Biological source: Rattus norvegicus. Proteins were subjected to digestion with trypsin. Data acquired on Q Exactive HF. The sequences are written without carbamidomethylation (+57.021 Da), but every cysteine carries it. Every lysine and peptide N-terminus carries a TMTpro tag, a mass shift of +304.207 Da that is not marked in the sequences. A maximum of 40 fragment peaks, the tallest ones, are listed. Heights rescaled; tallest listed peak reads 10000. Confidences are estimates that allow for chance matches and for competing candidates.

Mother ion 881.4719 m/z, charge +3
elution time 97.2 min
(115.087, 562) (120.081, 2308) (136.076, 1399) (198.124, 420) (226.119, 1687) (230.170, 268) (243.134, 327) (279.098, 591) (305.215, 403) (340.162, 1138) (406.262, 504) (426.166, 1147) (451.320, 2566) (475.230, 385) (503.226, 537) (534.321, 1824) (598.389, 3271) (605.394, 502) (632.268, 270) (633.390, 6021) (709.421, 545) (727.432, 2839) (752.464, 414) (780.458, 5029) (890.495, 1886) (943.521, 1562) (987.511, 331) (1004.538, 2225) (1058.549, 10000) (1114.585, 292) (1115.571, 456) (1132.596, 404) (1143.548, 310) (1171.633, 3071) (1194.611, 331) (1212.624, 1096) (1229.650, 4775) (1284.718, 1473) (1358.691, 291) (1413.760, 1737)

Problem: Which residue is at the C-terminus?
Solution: That is lysine (K).

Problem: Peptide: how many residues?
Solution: A total of 16 residues.

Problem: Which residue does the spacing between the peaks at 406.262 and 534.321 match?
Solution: The residue matching the gap of 128.059 is glutamine (Q), residue mass 128.059.

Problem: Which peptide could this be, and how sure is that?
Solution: TQVFYDILEPQNYEFK
Confidence: high

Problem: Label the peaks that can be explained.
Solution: F immonium 120.081, Y immonium 136.076, int(PQ-CO) 198.124, int(PQ) 226.119, int(LE) 243.134, int(YD) 279.098, whole tag 305.215, int(PQN) 340.162, b1 406.262, int(FYD) 426.166, y1 451.320, int(PQNY) 503.226, b2 534.321, y2 598.389, a3 605.394, int(PQNYE) 632.268, b3 633.390, y3-H2O 709.421, y3 727.432, a4 752.464, b4 780.458, y4 890.495, b5 943.521, y5-NH3 987.511, y5 1004.538, b6 1058.549, y6-H2O 1114.585, y6-NH3 1115.571, y6 1132.596, b7 1171.633, y7-NH3 1212.624, y7 1229.650, b8 1284.718, y8 1358.691, b9 1413.760

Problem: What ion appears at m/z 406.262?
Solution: Identity of m/z 406.262: b1 - the first residue (T), charge 1+.

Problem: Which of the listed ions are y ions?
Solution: y1, y2, y3, y4, y5, y6, y7 and y8.

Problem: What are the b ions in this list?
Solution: b1, b2, b3, b4, b5, b6, b7, b8 and b9.

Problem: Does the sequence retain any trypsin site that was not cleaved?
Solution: None.